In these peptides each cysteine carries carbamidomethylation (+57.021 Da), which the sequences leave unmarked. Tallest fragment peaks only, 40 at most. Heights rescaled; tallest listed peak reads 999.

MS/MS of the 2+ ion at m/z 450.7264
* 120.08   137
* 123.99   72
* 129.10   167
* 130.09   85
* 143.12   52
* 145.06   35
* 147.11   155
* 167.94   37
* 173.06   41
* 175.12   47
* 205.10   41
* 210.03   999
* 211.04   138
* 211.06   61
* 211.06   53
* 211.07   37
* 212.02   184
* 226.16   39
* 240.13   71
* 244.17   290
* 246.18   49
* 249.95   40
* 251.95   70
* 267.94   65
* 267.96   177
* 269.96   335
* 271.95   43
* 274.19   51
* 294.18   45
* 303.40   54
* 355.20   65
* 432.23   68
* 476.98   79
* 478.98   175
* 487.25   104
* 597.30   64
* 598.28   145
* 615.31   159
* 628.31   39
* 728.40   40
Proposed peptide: DGLQNEPK
Confidence in the match: 0.99
Molecular formula: C37H61N11O15
Explained intensity: 30%
Neutral mass: 899.438 Da
Order not shown by the fragments: D1-G2, N5-E6
Peak identities: 129.10 y1-H2O; 130.09 y1-NH3; 145.06 a2; 147.11 y1; 173.06 b2; 226.16 y2-H2O; 244.17 y2; 355.20 y3-H2O; 487.25 y4; 597.30 y5-H2O; 598.28 y5-NH3; 615.31 y5; 728.40 y6

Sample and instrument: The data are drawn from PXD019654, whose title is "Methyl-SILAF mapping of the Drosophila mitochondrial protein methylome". The sample was prepared from Drosophila melanogaster. Digestion was done with trypsin. For these spectra the fragmentation method was HCD.